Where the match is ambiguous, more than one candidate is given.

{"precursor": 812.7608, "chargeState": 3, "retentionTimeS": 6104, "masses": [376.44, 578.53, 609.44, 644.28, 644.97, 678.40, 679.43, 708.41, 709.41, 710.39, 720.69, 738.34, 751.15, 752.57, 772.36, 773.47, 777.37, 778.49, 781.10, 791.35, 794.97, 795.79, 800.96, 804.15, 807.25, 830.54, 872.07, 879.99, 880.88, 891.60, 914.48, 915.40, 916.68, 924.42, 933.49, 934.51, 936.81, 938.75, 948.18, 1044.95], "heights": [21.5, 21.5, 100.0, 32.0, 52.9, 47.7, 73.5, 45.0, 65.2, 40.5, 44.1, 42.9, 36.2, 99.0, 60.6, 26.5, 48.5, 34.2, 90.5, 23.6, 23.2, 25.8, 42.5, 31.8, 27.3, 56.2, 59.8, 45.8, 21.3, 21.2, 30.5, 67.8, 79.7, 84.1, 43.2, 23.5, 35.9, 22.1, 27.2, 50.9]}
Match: [TMT6plex]-RPVTAEASNSNFGVVLTDSSR (90%)
PTMs: a TMT 6/10/11-plex tag on the N-terminus | Calculated mass: 2435.2608 Da | Mass error: -0.1 ppm | Bond coverage: 7 of 20 | Residues whose order the peaks leave open: R1-N9, S10-F12, T17-D18, S19-R21
Explained peaks:
578.53: b9²⁺
678.40: y6
752.57: b12²⁺
777.37: y7
781.10: b13²⁺
830.54: b14²⁺
879.99: b15²⁺
933.49: y9
934.51: y9+i
936.81: b16²⁺
1044.95: b18²⁺

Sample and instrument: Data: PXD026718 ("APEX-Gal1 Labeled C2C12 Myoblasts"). Derived from Mus musculus. The sample: strain: C2C12; material: myoblast cells; treatment: APEX-galectin-1 proximity labeling; extract: streptavidin enrichment of biotinylated proteins. Cleavage enzyme: trypsin. Instrument = Orbitrap Fusion; fragmentation = CID. Low-resolution MS/MS; allow 0.5 m/z on fragment masses.